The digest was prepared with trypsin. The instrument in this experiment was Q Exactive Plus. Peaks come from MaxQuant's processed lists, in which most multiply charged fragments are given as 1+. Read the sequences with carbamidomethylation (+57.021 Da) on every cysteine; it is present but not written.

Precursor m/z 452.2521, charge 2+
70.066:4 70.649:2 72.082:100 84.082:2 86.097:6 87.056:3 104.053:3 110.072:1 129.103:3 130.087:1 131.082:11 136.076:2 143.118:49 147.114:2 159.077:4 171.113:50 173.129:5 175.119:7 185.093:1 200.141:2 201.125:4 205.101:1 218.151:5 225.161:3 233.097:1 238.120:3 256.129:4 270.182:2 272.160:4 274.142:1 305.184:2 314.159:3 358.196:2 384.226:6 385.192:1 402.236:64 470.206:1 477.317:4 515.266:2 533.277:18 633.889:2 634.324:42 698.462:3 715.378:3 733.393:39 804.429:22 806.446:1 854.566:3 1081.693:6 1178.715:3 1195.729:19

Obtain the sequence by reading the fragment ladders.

Charge 2+ and m/z 452.2521 put the neutral mass of the precursor at 902.490 Da.

y ions read from the C-terminal end; the starting point is water plus a proton (19.018):
y1 147.114: +128.096 = K
y2 218.151: +71.037 = A
y3 305.184: +87.033 = S
y4 402.236: +97.052 = P
y5 533.277: +131.041 = M
y6 634.324: +101.047 = T
y7 733.393: +99.069 = V
y8 804.429: +71.036 = A
Between the last y ion and the whole peptide (MH+): 99.07 = V

b series, reading in from the N-terminus, initial value a proton (1.007):
b2 171.113: +170.106 = a gap that may be A + V, or G + L/I (this step gives no order)
b3 270.182: +99.069 = V

Answer: the peptide is VAVTMPSAK, with calculated mass 902.490 Da.

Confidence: very high, 99%
Fragment annotation:
ion	m/z
immonium P	70.066
immonium V	72.082
immonium K-NH3	84.082
immonium M	104.053
y1-H2O	129.103
y1-NH3	130.087
internal-SA-CO	131.082
a2	143.118
y1	147.114
internal-SA	159.077
b2	171.113
internal-PS	185.093
y2-H2O	200.141
y2-NH3	201.125
internal-TM-CO	205.101
y2	218.151
internal-TM	233.097
internal-PSA-H2O	238.120
internal-PSA	256.129
b3	270.182
internal-AVT	272.160
y3	305.184
y7-H2O²⁺	358.196
y4-H2O	384.226
y4	402.236
y5-H2O	515.266
y5	533.277
y6	634.324
y7-H2O	715.378
y7	733.393
y8	804.429